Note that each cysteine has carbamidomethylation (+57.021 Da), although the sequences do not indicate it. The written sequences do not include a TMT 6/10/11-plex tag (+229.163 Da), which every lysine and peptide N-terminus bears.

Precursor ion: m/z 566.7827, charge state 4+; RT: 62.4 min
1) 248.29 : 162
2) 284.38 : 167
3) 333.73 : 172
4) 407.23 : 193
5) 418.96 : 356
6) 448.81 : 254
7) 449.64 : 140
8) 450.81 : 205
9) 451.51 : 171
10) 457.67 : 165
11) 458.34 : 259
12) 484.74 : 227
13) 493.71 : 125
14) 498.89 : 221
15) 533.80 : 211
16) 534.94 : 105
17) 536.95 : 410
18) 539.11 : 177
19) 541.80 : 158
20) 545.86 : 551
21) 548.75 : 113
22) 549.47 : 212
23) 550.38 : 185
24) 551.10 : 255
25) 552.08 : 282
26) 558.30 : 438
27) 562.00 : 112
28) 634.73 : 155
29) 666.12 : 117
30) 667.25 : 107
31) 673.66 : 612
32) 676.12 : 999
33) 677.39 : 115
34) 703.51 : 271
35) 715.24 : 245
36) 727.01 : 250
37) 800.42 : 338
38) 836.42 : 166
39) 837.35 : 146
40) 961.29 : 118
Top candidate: AHEVFTPAGECPN(+0.98)GAIHAR
Confidence in the match: 70%
Competing matches: something unlisted (prob. 30%)
Precursor neutral mass: 2263.102 Da
Explained peaks: 284.38: b3++ or y5++, 333.73: b4++, 407.23: b5++, 418.96: y8++ or y12+++, 457.67: b6++, 484.74: y14+++, 498.89: y9++, 533.80: y15+++, 541.80: b8++, 634.73: b10++, 673.66: b17+++, 676.12: y13++, 715.24: b11++, 836.42: y8

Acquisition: The material is from Paratrimastix pyriformis. Recorded for this sample: material: cells; tmt channels: differential centrifugation subcellular fractions (LOPIT). Digest: trypsin. Which instrument and fragmentation? Orbitrap Fusion and CID. Fragment tolerance: 0.5 m/z.